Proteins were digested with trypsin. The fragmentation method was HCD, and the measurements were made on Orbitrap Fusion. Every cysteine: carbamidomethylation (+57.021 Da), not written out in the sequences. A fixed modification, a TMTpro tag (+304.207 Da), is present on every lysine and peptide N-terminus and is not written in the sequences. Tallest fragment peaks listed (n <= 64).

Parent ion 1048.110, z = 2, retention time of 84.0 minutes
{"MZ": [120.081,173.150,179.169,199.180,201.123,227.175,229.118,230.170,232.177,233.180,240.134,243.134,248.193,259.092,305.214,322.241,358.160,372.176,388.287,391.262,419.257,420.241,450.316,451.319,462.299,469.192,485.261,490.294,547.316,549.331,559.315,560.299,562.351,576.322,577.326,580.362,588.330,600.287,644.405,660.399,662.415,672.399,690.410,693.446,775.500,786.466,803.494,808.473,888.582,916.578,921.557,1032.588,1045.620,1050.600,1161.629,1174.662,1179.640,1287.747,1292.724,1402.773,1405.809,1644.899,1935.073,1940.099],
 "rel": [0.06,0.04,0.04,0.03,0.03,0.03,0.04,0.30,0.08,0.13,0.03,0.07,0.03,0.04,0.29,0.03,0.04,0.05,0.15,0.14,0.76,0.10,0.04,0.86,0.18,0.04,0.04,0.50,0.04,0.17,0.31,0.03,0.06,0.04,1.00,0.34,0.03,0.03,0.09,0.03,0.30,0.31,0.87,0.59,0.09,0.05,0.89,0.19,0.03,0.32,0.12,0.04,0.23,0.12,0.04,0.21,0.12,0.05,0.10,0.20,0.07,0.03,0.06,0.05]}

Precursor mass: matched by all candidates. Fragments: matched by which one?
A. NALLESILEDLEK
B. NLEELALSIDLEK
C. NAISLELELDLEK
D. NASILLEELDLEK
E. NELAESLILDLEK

NASILLEELDLEK (D). Tally of matched b and y ions: 11 for A, 10 for B, 17 for C, 20 for D and 10 for E.

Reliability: 99%
Assignments:
451.32	y1
580.36	y2
693.45	y3
808.47	y4
921.56	y5
1050.60	y6
1179.64	y7
1292.72	y8
1405.81	y9
419.26	b1
490.29	b2
577.33	b3
690.41	b4
803.49	b5
916.58	b6
1045.62	b7
1174.66	b8
1287.75	b9
1402.77	b10
1644.90	b12
562.35	y2-H2O
1032.59	y6-H2O
1161.63	y7-H2O
559.32	b3-H2O
560.30	b3-NH3
672.40	b4-H2O
786.47	b5-NH3
391.26	a1
462.30	a2
549.33	a3
662.42	a4
775.50	a5
888.58	a6
199.18	int(IL-CO)
201.12	int(SI)
227.18	int(IL)
229.12	int(LD)
243.13	int(LE)
259.09	int(EE)
358.16	int(ELD)
372.18	int(LEE)
485.26	int(LLEE)
305.21	whole tag